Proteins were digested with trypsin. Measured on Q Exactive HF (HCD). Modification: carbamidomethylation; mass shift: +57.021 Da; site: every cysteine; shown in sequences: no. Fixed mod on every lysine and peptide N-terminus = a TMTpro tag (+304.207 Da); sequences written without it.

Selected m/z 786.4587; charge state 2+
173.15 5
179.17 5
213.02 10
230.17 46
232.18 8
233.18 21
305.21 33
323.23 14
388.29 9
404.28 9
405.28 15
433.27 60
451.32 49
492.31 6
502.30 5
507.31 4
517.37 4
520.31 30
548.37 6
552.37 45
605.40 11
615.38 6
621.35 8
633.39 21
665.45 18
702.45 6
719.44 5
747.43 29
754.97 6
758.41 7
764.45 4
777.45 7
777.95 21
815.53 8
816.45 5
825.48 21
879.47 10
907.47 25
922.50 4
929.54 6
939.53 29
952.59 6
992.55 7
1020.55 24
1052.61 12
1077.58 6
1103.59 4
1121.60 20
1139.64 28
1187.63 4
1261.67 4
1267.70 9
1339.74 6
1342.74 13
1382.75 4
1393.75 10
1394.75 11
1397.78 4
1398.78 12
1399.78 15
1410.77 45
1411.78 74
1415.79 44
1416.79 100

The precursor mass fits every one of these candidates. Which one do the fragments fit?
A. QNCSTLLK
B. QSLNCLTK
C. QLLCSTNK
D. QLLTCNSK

B. Count the b and y ions that match: 4 for A, 14 for B, 4 for C and 4 for D.

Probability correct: 99%
Assignments: 305.21 (intact tag); 405.28 (a1); 433.27 (b1); 451.32 (y1); 492.31 (a2); 502.30 (b2-H2O); 520.31 (b2); 552.37 (y2); 605.40 (a3); 615.38 (b3-H2O); 633.39 (b3); 665.45 (y3); 719.44 (a4); 747.43 (b4); 777.45 (p-H2O 2+); 777.95 (p-NH3 2+); 825.48 (y4); 879.47 (a5); 907.47 (b5); 922.50 (y5-NH3); 939.53 (y5); 992.55 (a6); 1020.55 (b6); 1052.61 (y6); 1103.59 (b7-H2O); 1121.60 (b7); 1139.64 (y7)